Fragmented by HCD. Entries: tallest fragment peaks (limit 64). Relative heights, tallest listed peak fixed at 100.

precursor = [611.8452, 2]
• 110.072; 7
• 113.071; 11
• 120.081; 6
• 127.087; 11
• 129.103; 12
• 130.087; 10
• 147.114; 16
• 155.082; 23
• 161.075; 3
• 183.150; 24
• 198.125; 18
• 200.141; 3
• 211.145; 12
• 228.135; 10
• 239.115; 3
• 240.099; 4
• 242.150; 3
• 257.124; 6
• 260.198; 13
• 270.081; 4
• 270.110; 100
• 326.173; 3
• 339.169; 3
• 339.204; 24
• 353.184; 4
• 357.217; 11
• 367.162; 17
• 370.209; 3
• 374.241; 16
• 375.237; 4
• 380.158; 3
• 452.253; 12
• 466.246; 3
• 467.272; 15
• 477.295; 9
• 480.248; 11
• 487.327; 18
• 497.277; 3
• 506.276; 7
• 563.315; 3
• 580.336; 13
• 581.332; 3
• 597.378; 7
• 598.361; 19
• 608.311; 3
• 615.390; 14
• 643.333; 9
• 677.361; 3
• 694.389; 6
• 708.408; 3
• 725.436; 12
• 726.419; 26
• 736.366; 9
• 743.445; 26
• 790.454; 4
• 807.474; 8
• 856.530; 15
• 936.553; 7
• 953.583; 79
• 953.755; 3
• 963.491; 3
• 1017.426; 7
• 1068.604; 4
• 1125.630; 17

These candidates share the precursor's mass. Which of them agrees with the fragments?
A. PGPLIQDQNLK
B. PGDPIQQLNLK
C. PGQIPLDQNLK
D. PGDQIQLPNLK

Selected: B, PGDPIQQLNLK. Matched ions (b and y): 8 for A, 19 for B, 8 for C and 11 for D.

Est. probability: 99%
Marked peaks:
- a2, 127.09
- y1-H2O, 129.10
- y1-NH3, 130.09
- y1, 147.11
- b2, 155.08
- int(PI-CO), 183.15
- int(LN-CO), 200.14
- int(PI), 211.15
- int(LN), 228.14
- int(IQ), 242.15
- int(QQ), 257.12
- y2, 260.20
- b3, 270.11
- int(DPI), 326.17
- a4, 339.17
- int(PIQ), 339.20
- y3-NH3, 357.22
- b4, 367.16
- int(IQQ), 370.21
- y3, 374.24
- a5, 452.25
- y8++, 477.30
- b5, 480.25
- y4, 487.33
- y10++, 563.32
- y5-NH3, 598.36
- b6, 608.31
- y5, 615.39
- int(PIQQLN), 694.39
- y6-NH3, 726.42
- b7, 736.37
- y6, 743.45
- y7, 856.53
- y8-NH3, 936.55
- y8, 953.58
- b9, 963.49
- y9, 1068.60
- y10, 1125.63